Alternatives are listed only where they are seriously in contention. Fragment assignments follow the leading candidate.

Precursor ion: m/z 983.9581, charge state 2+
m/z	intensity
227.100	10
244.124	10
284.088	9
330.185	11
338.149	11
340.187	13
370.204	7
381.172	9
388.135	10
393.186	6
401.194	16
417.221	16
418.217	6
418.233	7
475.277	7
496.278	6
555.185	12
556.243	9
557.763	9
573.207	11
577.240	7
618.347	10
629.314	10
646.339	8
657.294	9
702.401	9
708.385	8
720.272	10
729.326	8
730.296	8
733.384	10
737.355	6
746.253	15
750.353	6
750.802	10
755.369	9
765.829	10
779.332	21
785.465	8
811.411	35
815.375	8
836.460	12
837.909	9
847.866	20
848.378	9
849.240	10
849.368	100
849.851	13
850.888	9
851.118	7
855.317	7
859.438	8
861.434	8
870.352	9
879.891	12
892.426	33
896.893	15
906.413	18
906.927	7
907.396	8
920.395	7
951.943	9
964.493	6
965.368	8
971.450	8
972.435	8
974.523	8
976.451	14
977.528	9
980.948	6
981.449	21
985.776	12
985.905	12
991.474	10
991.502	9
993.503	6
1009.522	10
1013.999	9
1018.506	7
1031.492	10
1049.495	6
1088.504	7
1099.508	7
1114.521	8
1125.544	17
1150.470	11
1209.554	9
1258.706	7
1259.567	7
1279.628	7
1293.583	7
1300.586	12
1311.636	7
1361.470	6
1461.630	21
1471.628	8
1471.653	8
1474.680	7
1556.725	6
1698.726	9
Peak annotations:
y4: 418.233
y6: 646.339
y7: 733.384
y8: 861.434
y10: 1125.544
y13: 1471.628
y15++: 849.368
b5: 496.278
y6-NH3: 629.314
y12-H2O: 1293.583
y16-H2O++: 896.893
Assignment: GVIPEC(cam)GETYQSDLAEAK
Match confidence: fairly high, 85%
Formula: C83H131N21O32S; Theoretical neutral mass: 1965.8990 Da; Matched intensity: 18%; Cleavages seen: 7 of 17; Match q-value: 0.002; From protein: Ras GTPase-activating-like protein IQGAP1 (Iqgap1, Q9JKF1); Residues: 655-672; Precursor neutral mass: 1965.902 Da; Peptide ends: one end was not made by the enzyme; Residues whose order the peaks leave open: G1-I3, P4-E5, C6-E8, T9-Y10, D13-L14, A15-K18

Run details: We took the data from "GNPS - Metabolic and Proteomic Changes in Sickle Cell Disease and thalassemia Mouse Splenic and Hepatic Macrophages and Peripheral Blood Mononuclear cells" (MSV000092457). Taxonomy: Mus musculus. Sample conditions: material: spleen macrophages; health: beta-thalassemia; genotype: Hbbth3/+ (heterozygous beta1/beta2 globin deletion). Digestion protease: trypsin. Acquired on timsTOF Pro 2.